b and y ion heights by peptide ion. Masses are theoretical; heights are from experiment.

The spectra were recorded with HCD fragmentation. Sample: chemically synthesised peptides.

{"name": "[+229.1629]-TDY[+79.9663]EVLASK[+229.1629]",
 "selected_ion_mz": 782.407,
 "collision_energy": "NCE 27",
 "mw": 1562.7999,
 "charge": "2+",
 "peak_mz": [331.2179, 376.2757, 446.2448, 463.3078, 534.3448, 647.4290, 689.2745, 746.4974, 818.3171, 875.5400, 917.3855, 1030.4696, 1101.5067, 1118.5696, 1188.5387, 1233.5966],
 "I": [43, 67, 100, 99, 96, 59, 9, 38, 36, 13, 48, 46, 33, 40, 10, 15],
 "assignment": ["b1", "y1", "b2", "y2", "y3", "y4", "b3", "y5", "b4", "y6", "b5", "b6", "b7", "y7", "b8", "y8"]}

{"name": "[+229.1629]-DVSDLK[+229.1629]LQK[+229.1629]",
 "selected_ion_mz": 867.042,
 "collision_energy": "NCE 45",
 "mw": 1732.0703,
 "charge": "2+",
 "peak_mz": [345.1971, 376.2757, 444.2656, 487.8418, 504.3343, 531.2976, 544.3838, 558.8369, 601.8973, 617.4184, 646.3245, 694.9475, 759.4086, 974.6763, 1087.7604, 1116.6665, 1229.7506, 1289.8193, 1357.8091, 1388.8877],
 "I": [81, 31, 18, 2, 21, 11, 5, 5, 1, 22, 100, 1, 20, 6, 6, 15, 4, 2, 2, 1],
 "assignment": ["b1", "y1", "b2", "y4^2+", "y2", "b3", "y5^2+", "b6^2+", "y6^2+", "y3", "b4", "y8^2+", "b5", "y4", "y5", "b6", "b7", "y7", "b8", "y8"]}

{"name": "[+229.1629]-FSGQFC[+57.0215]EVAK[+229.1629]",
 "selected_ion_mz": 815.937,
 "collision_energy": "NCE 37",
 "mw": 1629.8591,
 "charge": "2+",
 "peak_mz": [376.2757, 377.2386, 447.3128, 464.2707, 521.2921, 546.3813, 649.3507, 675.4238, 796.4191, 835.4545, 956.4498, 982.5229, 1085.4923, 1110.5815, 1167.6029, 1184.5608, 1254.6350, 1255.5979],
 "I": [92, 76, 100, 44, 36, 55, 85, 28, 44, 46, 36, 35, 100, 6, 19, 46, 34, 36],
 "assignment": ["y1", "b1", "y2", "b2", "b3", "y3", "b4", "y4", "b5", "y5", "b6", "y6", "b7", "y7", "y8", "b8", "y9", "b9"]}

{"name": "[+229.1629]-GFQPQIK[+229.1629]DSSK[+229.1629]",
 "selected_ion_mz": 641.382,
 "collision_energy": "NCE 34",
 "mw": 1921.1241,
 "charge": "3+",
 "peak_mz": [287.1917, 376.2757, 434.2601, 463.3078, 511.8159, 550.3398, 562.3187, 568.3580, 629.3896, 632.3873, 659.3714, 665.3668, 680.9136, 686.9031, 730.4191, 744.9429, 773.9351, 787.4300, 818.4772, 900.5141, 1022.6246, 1135.7087, 1360.8201],
 "I": [15, 14, 27, 11, 18, 68, 73, 18, 32, 6, 3, 27, 100, 81, 8, 11, 7, 11, 7, 6, 6, 2, 3],
 "assignment": ["b1", "y1", "b2", "y2", "y5^2+", "y3", "b3", "y6^2+", "b7^2+", "y7^2+", "b4", "y4", "y8^2+", "b8^2+", "b9^2+", "y9^2+", "b10^2+", "b5", "y10^2+", "b6", "y5", "y6", "y8"]}

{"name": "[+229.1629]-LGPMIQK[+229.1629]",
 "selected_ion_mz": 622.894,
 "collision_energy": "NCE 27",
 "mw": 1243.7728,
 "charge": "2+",
 "peak_mz": [343.2543, 376.2757, 400.2757, 423.2595, 451.7702, 504.3343, 617.4184, 628.3690, 741.4531, 845.5116, 869.5116, 902.5331],
 "I": [100, 29, 52, 3, 4, 31, 11, 11, 17, 28, 10, 65],
 "assignment": ["b1", "y1", "b2", "y5^2+", "y6^2+", "y2", "y3", "b4", "b5", "y5", "b6", "y6"]}

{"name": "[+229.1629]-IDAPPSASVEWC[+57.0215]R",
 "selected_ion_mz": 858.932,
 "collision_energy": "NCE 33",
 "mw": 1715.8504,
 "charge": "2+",
 "peak_mz": [175.1190, 343.2543, 458.2812, 521.2289, 529.3184, 594.7770, 626.3711, 650.2715, 810.4559, 836.3719, 881.4930, 907.4091, 968.5250, 994.4411, 1067.5934, 1091.4939, 1188.5466, 1196.6360, 1259.5837, 1374.6107, 1542.7460],
 "I": [12, 19, 100, 16, 40, 7, 7, 1, 2, 3, 4, 2, 5, 5, 3, 13, 54, 12, 57, 19, 4],
 "assignment": ["y1", "b1", "b2", "y3", "b3", "y10^2+", "b4", "y4", "b6", "y6", "b7", "y7", "b8", "y8", "b9", "y9", "y10", "b10", "y11", "y12", "b12"]}

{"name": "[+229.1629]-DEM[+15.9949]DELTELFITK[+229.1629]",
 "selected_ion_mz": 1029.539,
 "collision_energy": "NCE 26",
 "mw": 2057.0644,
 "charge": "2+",
 "peak_mz": [345.1971, 376.2757, 474.2397, 477.3234, 590.4075, 736.3021, 737.4759, 850.5599, 865.3447, 978.4288, 979.6025, 1079.4764, 1080.6503, 1193.7343, 1208.5190, 1321.6030, 1322.7769, 1437.8038, 1468.6715, 1581.7556, 1682.8032, 1713.8818],
 "I": [34, 56, 30, 97, 58, 100, 53, 46, 31, 29, 30, 20, 33, 26, 38, 35, 83, 10, 40, 45, 20, 11],
 "assignment": ["b1", "y1", "b2", "y2", "y3", "b4", "y4", "y5", "b5", "b6", "y6", "b7", "y7", "y8", "b8", "b9", "y9", "y10", "b10", "b11", "b12", "y12"]}

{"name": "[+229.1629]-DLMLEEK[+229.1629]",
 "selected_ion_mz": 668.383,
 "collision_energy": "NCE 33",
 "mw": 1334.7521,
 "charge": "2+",
 "peak_mz": [345.1971, 376.2757, 458.2812, 505.3183, 589.3217, 634.3609, 702.4058, 747.4450, 831.4484, 878.4855, 960.4910, 991.5695],
 "I": [91, 49, 44, 47, 100, 38, 35, 49, 32, 29, 22, 34],
 "assignment": ["b1", "y1", "b2", "y2", "b3", "y3", "b4", "y4", "b5", "y5", "b6", "y6"]}

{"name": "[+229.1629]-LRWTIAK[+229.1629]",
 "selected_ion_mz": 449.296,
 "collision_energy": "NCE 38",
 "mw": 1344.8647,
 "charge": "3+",
 "peak_mz": [224.1601, 250.1813, 343.2210, 343.2543, 376.2757, 393.7448, 447.3128, 450.2869, 485.8054, 499.3554, 502.3161, 560.3969, 661.4446, 786.4824, 847.5239, 899.5665, 970.6036],
 "I": [2, 21, 1, 7, 37, 8, 100, 5, 6, 4, 2, 28, 13, 2, 6, 2, 3],
 "assignment": ["y2^2+", "b2^2+", "b3^2+", "b1", "y1", "b4^2+", "y2", "b5^2+", "b6^2+", "b2", "y6^2+", "y3", "y4", "b4", "y5", "b5", "b6"]}

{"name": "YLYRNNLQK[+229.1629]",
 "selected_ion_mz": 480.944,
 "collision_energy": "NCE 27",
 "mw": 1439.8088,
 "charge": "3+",
 "peak_mz": [252.6708, 277.1547, 309.2128, 376.2757, 412.7061, 469.2481, 501.3063, 504.3343, 582.8380, 617.4184, 639.3800, 710.3621, 824.4050, 937.4890],
 "I": [1, 9, 1, 28, 6, 3, 6, 38, 100, 2, 27, 2, 16, 3],
 "assignment": ["y2^2+", "b2", "y3^2+", "y1", "b6^2+", "b7^2+", "y6^2+", "y2", "y7^2+", "y3", "y8^2+", "b5", "b6", "b7"]}